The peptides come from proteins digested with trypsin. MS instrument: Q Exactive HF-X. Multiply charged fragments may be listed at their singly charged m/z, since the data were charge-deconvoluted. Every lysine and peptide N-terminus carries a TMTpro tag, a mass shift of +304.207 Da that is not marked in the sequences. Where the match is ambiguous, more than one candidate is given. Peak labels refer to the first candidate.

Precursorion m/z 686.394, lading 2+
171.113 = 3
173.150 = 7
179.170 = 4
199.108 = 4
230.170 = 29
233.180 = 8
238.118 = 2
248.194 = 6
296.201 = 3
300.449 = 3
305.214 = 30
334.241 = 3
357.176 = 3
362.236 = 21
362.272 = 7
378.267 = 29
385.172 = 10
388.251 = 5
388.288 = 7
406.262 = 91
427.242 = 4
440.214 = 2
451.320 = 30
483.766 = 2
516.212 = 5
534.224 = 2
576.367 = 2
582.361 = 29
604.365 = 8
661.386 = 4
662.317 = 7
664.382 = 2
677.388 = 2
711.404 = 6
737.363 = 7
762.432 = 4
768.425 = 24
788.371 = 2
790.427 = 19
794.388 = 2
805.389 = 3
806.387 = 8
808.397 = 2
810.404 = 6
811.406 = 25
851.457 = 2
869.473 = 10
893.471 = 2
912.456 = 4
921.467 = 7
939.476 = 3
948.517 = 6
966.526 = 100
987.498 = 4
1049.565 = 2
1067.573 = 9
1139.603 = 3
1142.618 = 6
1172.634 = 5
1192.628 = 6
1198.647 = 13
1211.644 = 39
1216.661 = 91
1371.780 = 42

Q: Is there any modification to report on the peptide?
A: No, none.

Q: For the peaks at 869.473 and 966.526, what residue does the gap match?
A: The distance between the peaks is 97.053, which fits the residue mass of proline (P), 97.053.

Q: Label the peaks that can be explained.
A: 171.113 is internal PT-CO; 199.108 is internal PT; 305.214 is tag ion; 378.267 is a1; 385.172 is internal PTGE; 406.262 is b1; 451.320 is y1; 483.766 is y6++; 516.212 is internal PTGEM; 576.367 is a3; 582.361 is y2; 604.365 is b3; 661.386 is b4; 677.388 is precursor-H2O++; 711.404 is y3; 762.432 is a5; 768.425 is y4; 790.427 is b5; 851.457 is y5-H2O; 869.473 is y5; 893.471 is a6; 921.467 is b6; 948.517 is y6-H2O; 966.526 is y6; 1371.780 is precursor

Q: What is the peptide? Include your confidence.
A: TPTGEMK (99%)

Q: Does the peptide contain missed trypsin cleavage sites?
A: No.

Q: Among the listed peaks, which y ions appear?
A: y1, y2, y3, y4, y5 and y6.

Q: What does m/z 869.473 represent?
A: Assignment for m/z 869.473: y5, i.e. the last 5 residues (TGEMK), charge 1+.